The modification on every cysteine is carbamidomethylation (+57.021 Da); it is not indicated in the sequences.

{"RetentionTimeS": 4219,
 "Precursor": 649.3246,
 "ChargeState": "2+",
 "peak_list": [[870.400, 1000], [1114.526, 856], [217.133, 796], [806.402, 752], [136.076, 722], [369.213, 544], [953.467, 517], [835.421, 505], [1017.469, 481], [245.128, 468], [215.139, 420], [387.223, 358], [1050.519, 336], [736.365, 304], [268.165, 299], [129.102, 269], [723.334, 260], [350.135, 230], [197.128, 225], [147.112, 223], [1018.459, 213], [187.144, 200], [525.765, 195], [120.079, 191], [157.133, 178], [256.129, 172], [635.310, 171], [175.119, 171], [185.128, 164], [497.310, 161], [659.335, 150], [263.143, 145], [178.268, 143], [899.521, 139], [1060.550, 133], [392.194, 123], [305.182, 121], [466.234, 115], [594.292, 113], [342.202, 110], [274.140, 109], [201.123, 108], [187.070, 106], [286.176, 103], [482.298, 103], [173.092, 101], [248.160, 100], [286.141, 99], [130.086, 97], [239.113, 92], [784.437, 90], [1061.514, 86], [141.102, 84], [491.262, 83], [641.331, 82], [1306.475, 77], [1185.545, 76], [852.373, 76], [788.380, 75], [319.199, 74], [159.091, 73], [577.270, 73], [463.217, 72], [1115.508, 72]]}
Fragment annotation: 147.112 = y1 +K | 305.182 = y3 +SA | 491.262 = y4 +W | 635.310 = y6 +GS | 736.365 = y7 +T | 835.421 = y8 +V | 187.070 = b2 +AD | 350.135 = b3 +Y | 463.217 = b4 +I | 129.102 = y1-18 | 130.086 = y1-17 | 201.123 = y2-17 | 136.076 = imm(Y) | 159.091 = imm(W)
Call: ADYIVTGSWSAK
Probability: 99%
Other contenders: none
Modified residues: none
Calculated monoisotopic mass: 1296.6350 Da
Error: -0.3 ppm
Explained intensity: 21%
Cleavages seen: 8 of 11
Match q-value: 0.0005
Order not shown by the fragments: A1-D2, G7-S8, S10-A11
Further peaks fit a co-eluting peptide: IAPFFEQM[Oxidation]ATK (2+), giving 185.128 = b2 | 248.160 = y2 | 319.199 = y3 | 466.234 = y4 | 594.292 = y5 | 723.334 = y6 | 870.400 = y7 | 1017.469 = y8 | 1114.526 = y9

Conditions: Sample details: organism: Cuerna striata; material: spermatostyles (pooled from several males); extract: SDS-PAGE gel slice, in-gel tryptic digest; fraction: gel slice 3. Digestion: trypsin. These spectra were measured on Orbitrap Fusion Lumos.